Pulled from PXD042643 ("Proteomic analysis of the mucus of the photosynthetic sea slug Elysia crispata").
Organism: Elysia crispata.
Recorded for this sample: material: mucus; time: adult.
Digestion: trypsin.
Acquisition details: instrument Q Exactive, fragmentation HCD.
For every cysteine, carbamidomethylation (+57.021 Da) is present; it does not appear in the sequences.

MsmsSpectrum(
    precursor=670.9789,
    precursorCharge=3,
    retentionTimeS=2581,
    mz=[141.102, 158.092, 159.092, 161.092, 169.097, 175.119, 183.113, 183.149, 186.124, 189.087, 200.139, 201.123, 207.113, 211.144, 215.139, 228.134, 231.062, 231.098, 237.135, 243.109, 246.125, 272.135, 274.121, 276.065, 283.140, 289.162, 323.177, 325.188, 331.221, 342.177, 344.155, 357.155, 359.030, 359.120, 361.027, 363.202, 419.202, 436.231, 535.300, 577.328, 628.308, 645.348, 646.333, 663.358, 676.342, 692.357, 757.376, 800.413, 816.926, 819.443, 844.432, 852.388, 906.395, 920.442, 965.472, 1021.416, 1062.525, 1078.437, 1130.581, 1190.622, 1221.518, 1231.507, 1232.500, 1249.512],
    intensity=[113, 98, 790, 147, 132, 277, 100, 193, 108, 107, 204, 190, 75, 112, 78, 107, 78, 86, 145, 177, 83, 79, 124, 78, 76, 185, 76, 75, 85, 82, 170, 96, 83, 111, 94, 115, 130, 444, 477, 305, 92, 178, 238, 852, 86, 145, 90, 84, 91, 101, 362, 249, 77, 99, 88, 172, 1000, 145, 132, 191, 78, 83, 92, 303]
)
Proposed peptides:
1) DDQIRYDDGNGVQVFGGR (confidence 99%)
Modified residues: none
Chemical formula: C84H127N27O31
Matched intensity: 36%
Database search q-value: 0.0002
Organism: Elysia crispata
Order not fixed by the main ion series: I4-R5, Y6-D7
What each peak is: 175.119 (y1); 289.162 (y3); 436.231 (y4); 535.300 (y5); 663.358 (y6); 819.443 (y8); 231.062 (b2); 359.120 (b3); 628.308 (b5); 906.395 (b7); 1021.416 (b8); 1078.437 (b9); 1249.512 (b11); 158.092 (y1-NH3); 272.135 (y3-NH3); 419.202 (y4-NH3); 646.333 (y6-NH3); 1231.507 (b11-H2O); 1221.518 (a11)